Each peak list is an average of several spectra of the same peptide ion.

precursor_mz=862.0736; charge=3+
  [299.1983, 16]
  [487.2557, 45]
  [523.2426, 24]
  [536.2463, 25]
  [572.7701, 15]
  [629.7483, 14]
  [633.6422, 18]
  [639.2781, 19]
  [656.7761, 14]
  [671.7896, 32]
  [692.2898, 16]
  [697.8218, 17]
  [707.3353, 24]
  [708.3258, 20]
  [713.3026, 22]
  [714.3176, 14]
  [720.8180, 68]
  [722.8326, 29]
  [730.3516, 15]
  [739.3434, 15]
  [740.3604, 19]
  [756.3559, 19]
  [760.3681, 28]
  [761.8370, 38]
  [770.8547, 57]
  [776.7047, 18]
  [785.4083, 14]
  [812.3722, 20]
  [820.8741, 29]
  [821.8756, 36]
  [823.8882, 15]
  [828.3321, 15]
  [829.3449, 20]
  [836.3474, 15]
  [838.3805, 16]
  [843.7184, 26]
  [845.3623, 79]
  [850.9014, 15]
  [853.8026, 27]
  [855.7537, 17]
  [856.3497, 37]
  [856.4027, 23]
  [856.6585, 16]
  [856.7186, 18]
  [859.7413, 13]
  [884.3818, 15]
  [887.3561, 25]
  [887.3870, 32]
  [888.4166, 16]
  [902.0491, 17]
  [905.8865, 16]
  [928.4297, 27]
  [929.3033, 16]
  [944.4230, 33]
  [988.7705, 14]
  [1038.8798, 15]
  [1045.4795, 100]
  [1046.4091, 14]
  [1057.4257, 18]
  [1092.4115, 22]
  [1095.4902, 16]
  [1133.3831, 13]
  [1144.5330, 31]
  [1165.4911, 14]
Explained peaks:
| m/z | ion |
|---|---|
| 487.26 | y_4 |
| 730.35 | y_6 +QD |
| 845.36 | y_7 +D |
| 944.42 | y_8 +V |
| 1045.48 | y_9 +T |
| 523.24 | y_9 2+ |
| 1144.53 | y_10 +V |
| 572.77 | y_10 2+ |
| 536.25 | b_4 |
| 1057.43 | b_8 |
| 720.82 | b_12 2+ |
| 820.87 | b_14 2+ +VT |
| 713.30 | y_6-NH3 |
| 828.33 | y_7-NH3 |
| 761.84 | b_13-NH3 2+ |
| 812.37 | b_14-NH3 2+ |
| 856.40 | p-NH3 3+ |
| 714.32 | y_6-NH3 M+1 |
Peptide matches:
- RESYWYN[Deamidated]GIGNVVTVDQDPNTR | 85%
- something unlisted | 15%
Elemental formula: C112H166N32O39
Cleavages seen: 8 of 21
Stretches of unproven order: R1-Y4, W5-G8, I9-V12, Q17-D18, P19-R22

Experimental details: Species sampled: Zea mays. The technique used to fragment the peptides was CID.